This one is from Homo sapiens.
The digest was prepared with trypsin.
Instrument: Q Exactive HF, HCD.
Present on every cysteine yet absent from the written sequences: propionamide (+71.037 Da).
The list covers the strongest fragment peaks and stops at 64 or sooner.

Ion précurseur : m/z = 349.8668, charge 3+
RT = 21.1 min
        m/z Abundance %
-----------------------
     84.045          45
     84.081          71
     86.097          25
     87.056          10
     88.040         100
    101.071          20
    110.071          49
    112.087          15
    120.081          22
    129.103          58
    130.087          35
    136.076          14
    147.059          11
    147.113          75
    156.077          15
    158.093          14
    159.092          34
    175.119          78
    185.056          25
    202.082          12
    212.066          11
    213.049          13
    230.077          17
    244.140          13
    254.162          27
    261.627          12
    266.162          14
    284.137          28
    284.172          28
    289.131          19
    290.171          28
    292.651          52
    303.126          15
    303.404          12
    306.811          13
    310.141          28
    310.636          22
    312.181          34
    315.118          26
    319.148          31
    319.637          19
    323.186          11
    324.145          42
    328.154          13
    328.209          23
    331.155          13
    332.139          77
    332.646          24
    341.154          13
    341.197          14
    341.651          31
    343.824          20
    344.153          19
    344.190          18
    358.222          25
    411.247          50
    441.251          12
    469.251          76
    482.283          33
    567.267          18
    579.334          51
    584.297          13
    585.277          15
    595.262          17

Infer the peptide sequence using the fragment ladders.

Converting the precursor at m/z 349.8668 (3+) to neutral mass gives 1046.579 Da.

y ions read from the C-terminal end; the starting point is water plus a proton (19.018):
y1 175.119: +156.101 = R
y2 312.181: +137.062 = H
y3 411.247: +99.066 = V
y4 482.283: +71.036 = A
y5 579.334: +97.051 = P
End of the y ladder to MH+: 468.25 = a stretch of undetermined residues

The b ladder begins at 1.007 (a proton) and is read from the N-terminus:
b2 254.162: +253.155 = a gap that could be P + R
b3 341.197: +87.035 = S
b4 469.251: +128.054 = Q

From these steps alone: (253.155 Da)SQPAVHR.

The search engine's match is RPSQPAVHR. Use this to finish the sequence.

RP accounts for the 253.155 gap (calc. 253.154).
Its calculated mass is 1046.573 Da, and the precursor gives 1046.579.

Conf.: 0.99
Peak labels:
Imm-Q-NH3	84.05
Imm-Q	101.07
Imm-H	110.07
Imm-R-NH3	112.09
y1-NH3+	158.09
y1+	175.12
b2+	254.16
y5++	290.17
y2+	312.18
b3-H2O+	323.19
b3+	341.20
prec-NH3+++	344.19
y3+	411.25
b4+	469.25
y4+	482.28
y5+	579.33